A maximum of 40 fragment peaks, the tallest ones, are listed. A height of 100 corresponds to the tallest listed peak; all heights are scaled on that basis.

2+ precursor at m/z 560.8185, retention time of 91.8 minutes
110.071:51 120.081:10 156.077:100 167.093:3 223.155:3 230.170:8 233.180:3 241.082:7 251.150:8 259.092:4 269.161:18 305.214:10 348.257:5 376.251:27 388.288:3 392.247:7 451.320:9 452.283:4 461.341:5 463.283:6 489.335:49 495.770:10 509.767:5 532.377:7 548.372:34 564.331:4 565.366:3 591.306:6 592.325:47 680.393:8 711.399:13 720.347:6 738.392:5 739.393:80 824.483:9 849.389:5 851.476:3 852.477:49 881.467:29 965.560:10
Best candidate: [+304.2071]-SAEFLLH, 0.99
Intensity explained: 63% | Observed mass: 1119.622 Da | Termini: one end was not made by the enzyme | Residues the ladder does not order: none
Peak assignments:
ion	m/z
y(1)+	156.08
y(2)+	269.16
b(1)+	392.25
b(2)+	463.28
b(3)+	592.33
b(4)+	739.39
b(5)+	852.48
b(6)+	965.56
y(2)-H2O+	251.15
a(3)+	564.33
a(4)+	711.40
a(5)+	824.48
imm H	110.07
imm F	120.08
whole tag	305.21

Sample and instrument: The sample comes from Mus musculus. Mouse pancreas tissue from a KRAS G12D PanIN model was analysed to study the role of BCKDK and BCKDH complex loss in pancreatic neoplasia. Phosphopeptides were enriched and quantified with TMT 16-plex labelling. Pancreas ground under liquid nitrogen, lysed with SDC, S-trap tryptic digestion, TMTpro 16-plex labelling, Fe-NTA phosphopeptide enrichment, nanoLC Orbitrap Fusion Lumos with FAIMS, DDA hrMS2. The sample: material: pancreas tissue; extract: phosphopeptide enrichment (Fe-NTA). Proteins were digested with trypsin. Acquisition: HCD on Orbitrap Fusion Lumos.